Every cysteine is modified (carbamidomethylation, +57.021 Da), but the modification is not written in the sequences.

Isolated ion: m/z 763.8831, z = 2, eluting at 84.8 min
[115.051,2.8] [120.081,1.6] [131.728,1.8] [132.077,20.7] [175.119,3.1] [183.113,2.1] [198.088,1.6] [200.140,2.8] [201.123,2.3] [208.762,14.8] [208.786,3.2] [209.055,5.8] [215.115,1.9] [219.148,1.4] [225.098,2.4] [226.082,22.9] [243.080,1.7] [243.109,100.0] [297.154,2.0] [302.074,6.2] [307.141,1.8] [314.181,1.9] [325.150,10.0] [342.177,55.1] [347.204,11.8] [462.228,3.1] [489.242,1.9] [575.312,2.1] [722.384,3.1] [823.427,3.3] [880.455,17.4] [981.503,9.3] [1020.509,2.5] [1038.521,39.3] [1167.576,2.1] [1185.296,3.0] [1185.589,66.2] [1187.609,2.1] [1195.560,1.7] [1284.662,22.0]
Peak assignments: b2 243.11, y11 1185.59, b3 342.18, y10 1038.52, b2-NH3 226.08, y12 1284.66, y8 880.46, y3 347.20, b3-NH3 325.15, y9 981.50, y7 823.43, y1 175.12, y4 462.23, y6 722.38, y10-H2O 1020.51, b2-H2O 225.10, y5 575.31, y11-H2O 1167.58, a3 314.18, a2 215.12, b4 489.24, F immonium 120.08
Proposed peptides: {"NQVFGTGTFLDTAR": "99%"}
PTMs: none; Molecular formula: C67H103N19O22; Calculated mass: 1525.7525 Da; Mass error: -0.6 ppm; Share of listed intensity explained: 83%; Backbone bonds with an ion: 11 of 13; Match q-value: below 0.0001; From protein: L-lactate dehydrogenase (BSQ49_01840, A0A3Q8CS72); Location: 139-152; Stretches of unproven order: N1-Q2, T12-A13

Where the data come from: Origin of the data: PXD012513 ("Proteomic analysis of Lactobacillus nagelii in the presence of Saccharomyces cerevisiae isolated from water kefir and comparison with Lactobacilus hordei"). Cultures TCA-precipitated, acetone washed, urea lysis with glass-bead disruption, DTT reduction, chloroacetamide alkylation, trypsin digestion, C18 desalting; nanoLC C18 120 min gradient on Q Exactive HF, data-dependent HCD, label-free. Sample details: organism: Liquorilactobacillus hordei; strain: TMW 1.1822; material: whole culture cells; treatment: none (single culture); time: 10 hour; medium: water kefir medium. The peptides result from digestion with trypsin. MS2 spectra: HCD, acquired on Q Exactive HF.